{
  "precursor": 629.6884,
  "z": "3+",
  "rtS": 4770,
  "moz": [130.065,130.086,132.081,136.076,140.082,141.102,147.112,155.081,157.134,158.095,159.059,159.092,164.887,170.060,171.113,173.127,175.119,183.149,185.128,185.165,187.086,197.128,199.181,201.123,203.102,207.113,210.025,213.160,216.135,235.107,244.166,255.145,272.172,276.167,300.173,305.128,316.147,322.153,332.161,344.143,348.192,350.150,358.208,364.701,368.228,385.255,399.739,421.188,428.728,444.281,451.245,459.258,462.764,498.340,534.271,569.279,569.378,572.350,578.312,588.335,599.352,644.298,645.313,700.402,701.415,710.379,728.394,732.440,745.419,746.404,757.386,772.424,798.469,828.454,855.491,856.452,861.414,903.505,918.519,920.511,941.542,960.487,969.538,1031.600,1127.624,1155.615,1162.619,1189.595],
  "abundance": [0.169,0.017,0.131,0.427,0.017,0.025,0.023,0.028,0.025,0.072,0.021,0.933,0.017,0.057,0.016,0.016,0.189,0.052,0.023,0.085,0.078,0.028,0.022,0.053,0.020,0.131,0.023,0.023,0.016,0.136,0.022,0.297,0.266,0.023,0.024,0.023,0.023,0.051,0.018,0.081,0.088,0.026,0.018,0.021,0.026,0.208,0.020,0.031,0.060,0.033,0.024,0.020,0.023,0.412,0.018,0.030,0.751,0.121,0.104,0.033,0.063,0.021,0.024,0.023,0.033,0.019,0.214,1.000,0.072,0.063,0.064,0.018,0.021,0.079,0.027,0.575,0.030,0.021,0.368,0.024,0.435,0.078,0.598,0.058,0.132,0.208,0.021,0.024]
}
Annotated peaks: 175.119: y1 +R, 272.172: y2 +P, 385.255: y3 +L, 498.340: y4 +L, 569.378: y5 +A, 732.440: y6 +Y, 918.519: y7 +W, 1031.600: y8 +L, 213.160: b2 +VI, 599.352: b5 +RTE, 728.394: b6 +E, 364.701: b6++, 856.452: b7 +Q, 428.728: b7++, 969.538: b8 +L, 1155.615: b9 +W, 578.312: b9++, 255.145: y2-NH3, 368.228: y3-NH3, 358.208: y6-NH3++, 451.245: y7-NH3++, 710.379: b6-H2O, 185.165: a2, 700.402: a6, 828.454: a7, 941.542: a8, 1127.624: a9, 157.134: internal AL-CO, 185.128: internal AL, 207.113: internal YA-CO, 235.107: internal YA, 300.173: internal LW, 322.153: internal WY-CO, 348.192: internal YAL, 350.150: internal WY, 421.188: internal WYA, 534.271: internal LWYA, 136.076: immonium Y, 159.092: immonium W
Candidate: VIRTEEQLWYALLPR
Estimated confidence: 0.99
Calculated mass: 1886.0414 Da | Explained intensity: 81% | Backbone bonds with an ion: 11 of 14 | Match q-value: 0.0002 | Source protein: beta-N-acetylhexosaminidase (DPMN_001001, A0A9D4MGY9) | Residues: 785-799 | Taxon: Dreissena polymorpha

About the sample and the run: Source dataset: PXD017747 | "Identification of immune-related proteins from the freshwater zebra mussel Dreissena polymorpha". The biological source of the sample is Dreissena polymorpha. The peptides come from proteins digested with trypsin. Source instrument: Q Exactive HF.